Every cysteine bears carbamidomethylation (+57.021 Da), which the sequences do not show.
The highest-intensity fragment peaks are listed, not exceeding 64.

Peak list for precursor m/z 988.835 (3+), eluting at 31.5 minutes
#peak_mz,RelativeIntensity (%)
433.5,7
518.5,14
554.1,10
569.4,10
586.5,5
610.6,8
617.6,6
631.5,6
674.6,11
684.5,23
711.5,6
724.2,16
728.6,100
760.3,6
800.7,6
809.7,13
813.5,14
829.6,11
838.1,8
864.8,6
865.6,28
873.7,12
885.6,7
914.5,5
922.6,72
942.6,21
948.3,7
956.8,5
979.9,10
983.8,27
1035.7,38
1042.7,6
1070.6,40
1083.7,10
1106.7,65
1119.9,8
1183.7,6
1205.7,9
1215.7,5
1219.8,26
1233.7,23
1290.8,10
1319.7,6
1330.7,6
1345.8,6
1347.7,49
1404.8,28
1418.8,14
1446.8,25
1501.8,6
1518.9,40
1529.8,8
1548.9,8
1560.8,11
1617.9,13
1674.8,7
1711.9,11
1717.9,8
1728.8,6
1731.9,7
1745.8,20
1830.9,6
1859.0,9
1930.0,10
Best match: RELGIDEEQYNVNGGAIAIGHPLGASGAR (confidence 99%)
Theoretical neutral mass: 2963.4849 Da
Intensity explained: 85%
Backbone bonds with an ion: 17 of 28
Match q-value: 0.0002
Precursor neutral mass: 2963.483 Da
Order not shown by the fragments: R1-I5, L23-R29
Ion assignments: 728.6 is y8; 922.6 is y10; 1106.7 is y12; 1347.7 is b11; 1070.6 is b9; 1518.9 is y17; 1035.7 is y11; 1404.8 is y16 or y28++; 865.6 is y9; 1219.8 is y13; 1446.8 is b12; 684.5 is b6; 1233.7 is b10; 942.6 is b8; 1745.8 is b16; 724.2 is b12++; 518.5 is y6 or y11++; 813.5 is b7; 1418.8 is a12; 809.7 is y18++ or b14++; 1617.9 is b14 or y18; 873.7 is b16++; 1560.8 is b13; 674.6 is y15++ or b11++; 1930.0 is b18; 569.4 is b5; 1290.8 is y14; 554.1 is y12++; 1205.7 is a10; 1859.0 is b17; 610.6 is y13++; 1717.9 is a16; 838.1 is b15++; 1731.9 is y19; 433.5 is y9++; 948.3 is y20++; 1674.8 is b15; 760.3 is y17++; 617.6 is b10++; 631.5 is y7; 1728.8 is b16-NH3; 711.5 is y8-NH3; 1501.8 is y17-NH3; 1319.7 is a11; 956.8 is b18-H2O++; 914.5 is a8

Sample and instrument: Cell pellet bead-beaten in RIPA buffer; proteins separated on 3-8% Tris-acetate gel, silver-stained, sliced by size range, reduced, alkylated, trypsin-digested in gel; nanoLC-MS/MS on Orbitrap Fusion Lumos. The sample: run type: fraction series; organism: Candidatus Nanohaloarchaeum antarcticus with Halorubrum lacusprofundi (enrichment co-culture); material: cells (whole cell protein extract); extract: SDS-PAGE gel slice, in-gel trypsin digest; fraction: gel slice below 52 kDa. For digestion, trypsin was used. Run on Orbitrap Fusion Lumos. The fragment scans are low resolution (about ±0.5 m/z).